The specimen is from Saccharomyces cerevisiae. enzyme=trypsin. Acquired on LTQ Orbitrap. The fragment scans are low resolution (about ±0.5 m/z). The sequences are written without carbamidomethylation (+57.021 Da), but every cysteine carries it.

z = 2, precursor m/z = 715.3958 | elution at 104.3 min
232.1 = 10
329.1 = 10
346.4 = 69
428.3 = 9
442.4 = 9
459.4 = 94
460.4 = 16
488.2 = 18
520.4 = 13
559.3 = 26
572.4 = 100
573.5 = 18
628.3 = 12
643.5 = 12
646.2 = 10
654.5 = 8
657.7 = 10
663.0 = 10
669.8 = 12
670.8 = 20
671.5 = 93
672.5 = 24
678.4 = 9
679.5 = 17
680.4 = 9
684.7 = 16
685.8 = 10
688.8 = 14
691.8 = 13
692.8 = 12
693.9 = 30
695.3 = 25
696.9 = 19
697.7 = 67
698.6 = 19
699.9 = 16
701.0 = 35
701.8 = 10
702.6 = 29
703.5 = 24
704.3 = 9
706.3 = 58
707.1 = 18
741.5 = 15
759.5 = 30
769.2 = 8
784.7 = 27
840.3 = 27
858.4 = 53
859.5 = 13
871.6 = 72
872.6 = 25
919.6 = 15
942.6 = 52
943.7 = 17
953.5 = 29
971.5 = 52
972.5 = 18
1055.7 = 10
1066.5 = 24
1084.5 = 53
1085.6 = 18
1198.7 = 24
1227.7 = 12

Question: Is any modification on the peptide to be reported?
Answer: None.

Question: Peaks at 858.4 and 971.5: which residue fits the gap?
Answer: The peaks are 113.1 apart, matching leucine or isoleucine (L/I) with residue mass 113.1.

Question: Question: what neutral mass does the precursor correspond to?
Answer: Applying (m/z − 1.00728) × 2 yields 1428.777 Da.

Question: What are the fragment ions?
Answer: 346.4 = y3 | 459.4 = y4 | 572.4 = y5 | 671.5 = y6 | 784.7 = y7 | 871.6 = y8 | 942.6 = y9 | 1055.7 = y10 | 1227.7 = y12 | 488.2 = b5 | 559.3 = b6 | 646.2 = b7 | 759.5 = b8 | 858.4 = b9 | 971.5 = b10 | 1198.7 = b12 | 628.3 = b7-H2O | 953.5 = b10-H2O | 232.1 = a3 or y2 | 706.3 = parent-H2O++ | 460.4 = y4 isotope | 573.5 = y5 isotope | 672.5 = y6 isotope | 859.5 = b9 isotope | 872.6 = y8 isotope | 943.7 = y9 isotope | 972.5 = b10 isotope

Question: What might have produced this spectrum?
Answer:
1. AMGDLASLVLLNGR, very strong

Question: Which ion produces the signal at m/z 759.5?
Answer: The ion observed at m/z 759.5 is b8. It represents the first 8 residues (AMGDLASL), charge 1+.

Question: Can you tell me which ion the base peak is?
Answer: m/z 572.4 is labelled y5, which refers to the last 5 residues (LLNGR), charge 1+.